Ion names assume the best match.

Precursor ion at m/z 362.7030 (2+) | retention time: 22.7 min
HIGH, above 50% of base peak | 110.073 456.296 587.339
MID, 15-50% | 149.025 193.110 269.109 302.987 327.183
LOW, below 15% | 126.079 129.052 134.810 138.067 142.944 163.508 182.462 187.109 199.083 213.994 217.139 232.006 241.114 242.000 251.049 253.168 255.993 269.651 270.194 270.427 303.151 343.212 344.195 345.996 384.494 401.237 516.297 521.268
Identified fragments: 187.109 y(2)+ +PA; 343.212 y(3)+ +R; 456.296 y(4)+ +L; 587.339 y(5)+ +M; 269.109 b(2)+ +HM; 269.651 b(4)++ +LR; 521.268 b(4)-NH3+; 241.114 a(2)+; 270.194 internal LR; 401.237 internal MLR; 110.073 immonium H
Possible identities:
* HMLRPA	0.90
PTMs: none
Chemical formula: C31H53N11O7S
Theoretical neutral mass: 723.3850 Da
Measured neutral mass: 723.391 Da

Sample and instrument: Sampled organism(s): Homo sapiens. Method used for fragmentation: HCD.